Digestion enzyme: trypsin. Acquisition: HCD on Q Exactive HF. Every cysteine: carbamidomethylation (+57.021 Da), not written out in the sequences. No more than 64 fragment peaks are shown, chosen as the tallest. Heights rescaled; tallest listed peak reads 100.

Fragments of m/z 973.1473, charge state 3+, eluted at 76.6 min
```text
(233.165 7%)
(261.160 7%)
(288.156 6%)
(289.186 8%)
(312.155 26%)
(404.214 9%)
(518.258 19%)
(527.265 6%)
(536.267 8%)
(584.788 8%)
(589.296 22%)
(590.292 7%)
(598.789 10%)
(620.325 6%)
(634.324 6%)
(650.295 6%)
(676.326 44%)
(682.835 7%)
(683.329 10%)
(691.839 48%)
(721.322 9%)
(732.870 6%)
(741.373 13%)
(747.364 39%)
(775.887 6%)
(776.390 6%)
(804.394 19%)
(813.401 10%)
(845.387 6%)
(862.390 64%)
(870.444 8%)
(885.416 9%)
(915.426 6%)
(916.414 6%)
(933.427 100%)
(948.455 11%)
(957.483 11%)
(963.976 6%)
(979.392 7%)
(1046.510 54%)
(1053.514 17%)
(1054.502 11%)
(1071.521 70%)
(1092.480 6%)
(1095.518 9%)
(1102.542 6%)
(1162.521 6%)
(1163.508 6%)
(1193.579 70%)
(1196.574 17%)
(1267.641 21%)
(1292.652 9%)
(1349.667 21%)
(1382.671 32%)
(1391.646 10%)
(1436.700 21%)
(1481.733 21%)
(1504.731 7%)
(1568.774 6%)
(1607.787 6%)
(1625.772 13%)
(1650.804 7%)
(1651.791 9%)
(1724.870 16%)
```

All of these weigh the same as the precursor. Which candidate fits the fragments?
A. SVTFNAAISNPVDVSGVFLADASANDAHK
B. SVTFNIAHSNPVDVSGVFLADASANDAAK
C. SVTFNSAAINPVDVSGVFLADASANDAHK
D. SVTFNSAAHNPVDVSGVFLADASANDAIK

Option B, SVTFNIAHSNPVDVSGVFLADASANDAAK. b and y ions matched to peaks: 3 for A, 30 for B, 3 for C and 2 for D.

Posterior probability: 0.99
Ions assigned: 233.165 = FL-CO internal; 261.160 = FL internal; 288.156 = b3; 289.186 = y3; 312.155 = PVD internal; 404.214 = y4; 518.258 = y5; 527.265 = b10-H2O++; 536.267 = b10++; 584.788 = b11++; 589.296 = y6; 634.324 = b12++; 676.326 = y7; 682.835 = b13-H2O++; 683.329 = b13-NH3++; 691.839 = b13++; 741.373 = b14++; 747.364 = y8; 775.887 = b15-H2O++; 776.390 = b15-H2O++ isotope; 804.394 = b16-H2O++; 813.401 = b16++; 862.390 = y9; 870.444 = b8; 915.426 = y10-H2O; 933.427 = y10; 957.483 = b9; 1046.510 = y11; 1053.514 = b10-H2O; 1054.502 = b10-NH3; 1071.521 = b10; 1193.579 = y12; 1267.641 = b12; 1292.652 = y13; 1349.667 = y14; 1382.671 = b13; 1436.700 = y15; 1481.733 = b14; 1568.774 = b15; 1607.787 = b16-H2O; 1625.772 = b16; 1650.804 = y17; 1724.870 = b17